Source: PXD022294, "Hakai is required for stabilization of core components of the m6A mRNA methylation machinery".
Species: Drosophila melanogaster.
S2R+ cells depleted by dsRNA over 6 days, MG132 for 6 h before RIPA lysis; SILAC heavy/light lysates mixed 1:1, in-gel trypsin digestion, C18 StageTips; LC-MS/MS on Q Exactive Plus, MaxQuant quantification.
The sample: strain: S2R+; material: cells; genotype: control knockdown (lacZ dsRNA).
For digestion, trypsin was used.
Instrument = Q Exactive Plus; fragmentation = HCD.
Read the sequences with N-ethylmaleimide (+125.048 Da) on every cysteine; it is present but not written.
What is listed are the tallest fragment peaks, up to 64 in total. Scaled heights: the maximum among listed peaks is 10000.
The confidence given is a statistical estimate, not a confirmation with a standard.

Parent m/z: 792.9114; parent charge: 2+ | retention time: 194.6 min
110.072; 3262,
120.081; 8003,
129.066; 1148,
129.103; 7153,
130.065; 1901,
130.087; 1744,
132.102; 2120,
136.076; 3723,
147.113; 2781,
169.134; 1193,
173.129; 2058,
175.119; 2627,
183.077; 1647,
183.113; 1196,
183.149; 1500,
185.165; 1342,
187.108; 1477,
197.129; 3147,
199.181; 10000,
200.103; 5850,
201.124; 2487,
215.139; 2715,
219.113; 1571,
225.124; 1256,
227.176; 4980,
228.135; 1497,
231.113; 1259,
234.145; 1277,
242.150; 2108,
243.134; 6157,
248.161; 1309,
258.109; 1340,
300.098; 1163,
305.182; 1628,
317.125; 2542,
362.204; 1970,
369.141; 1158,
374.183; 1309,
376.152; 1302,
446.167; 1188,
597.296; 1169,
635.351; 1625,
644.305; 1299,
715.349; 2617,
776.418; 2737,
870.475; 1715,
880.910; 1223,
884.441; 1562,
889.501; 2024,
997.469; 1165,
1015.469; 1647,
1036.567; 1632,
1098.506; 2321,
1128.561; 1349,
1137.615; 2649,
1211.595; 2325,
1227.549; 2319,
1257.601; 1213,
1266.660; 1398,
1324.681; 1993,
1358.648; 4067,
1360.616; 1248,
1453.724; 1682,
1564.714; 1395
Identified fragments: 132.102 -> y1 +I | 715.349 -> y6 | 1015.469 -> y8 +YH | 1128.561 -> y9 +L | 1257.601 -> y10 +E | 1358.648 -> y11 +T | 227.176 -> b2 +LL | 870.475 -> b7 | 1211.595 -> b10 +PED | 1324.681 -> b11 +L | 1453.724 -> b12 +E | 243.134 -> y2-H2O | 997.469 -> y8-H2O | 597.296 -> b10-H2O 2+ | 199.181 -> a2 | 110.072 -> immonium H | 136.076 -> immonium Y
Best hit: LLTELYHPEDLEI (99%)
PTMs: none
Calculated mass: 1583.8083 Da
Precursor error: -0.0 ppm
Intensity explained: 34%
Cleavages seen: 8 of 12
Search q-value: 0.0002
From protein: Translation initiation factor eIF2B subunit beta (eIF2Bbeta, O76863)
Location: 340-352
Taxon: Drosophila melanogaster
Order not fixed by the main ion series: Y6-H7, P8-D10